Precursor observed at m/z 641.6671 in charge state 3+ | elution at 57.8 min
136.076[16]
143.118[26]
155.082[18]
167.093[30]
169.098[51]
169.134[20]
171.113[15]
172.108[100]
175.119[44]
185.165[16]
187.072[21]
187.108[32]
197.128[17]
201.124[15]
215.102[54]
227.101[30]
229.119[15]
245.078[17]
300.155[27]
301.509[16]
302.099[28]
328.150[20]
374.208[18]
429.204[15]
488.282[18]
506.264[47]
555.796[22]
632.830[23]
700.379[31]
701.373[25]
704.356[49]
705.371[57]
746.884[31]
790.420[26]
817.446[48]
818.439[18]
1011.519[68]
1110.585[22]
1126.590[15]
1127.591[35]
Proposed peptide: VDEGIEGLVH(cam)ISELAER
Estimated confidence: very likely, 90%
Modifications: carbamidomethylation on H10; Chemical formula: C82H135N23O30; Monoisotopic mass: 1921.9745 Da; Mass error: +2.6 ppm; Intensity explained: 53%; Protein's organism: Streptomyces peucetius; Neutral mass: 1921.979 Da; Residues whose order the peaks leave open: V1-D2, G4-I5, E6-L8, S12-E13, L14-E16
Annotation:
1011.52 y8+
705.37 y12++
215.10 b2+
704.36 y6+
817.45 y7+
506.26 y8++
175.12 y1+
187.11 a2+
302.10 int DEG
300.16 y5-H2O++
790.42 y14++
143.12 int GI-CO
1110.59 y9+
555.80 y9++
187.07 int EG
488.28 y4+
245.08 int DE
201.12 int IS
171.11 int GI

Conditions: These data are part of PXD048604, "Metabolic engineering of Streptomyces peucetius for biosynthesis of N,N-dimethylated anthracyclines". The biological material was derived from Streptomyces peucetius subsp. caesius. Digestion enzyme: trypsin. Precursors were fragmented using HCD; instrument: Q Exactive HF.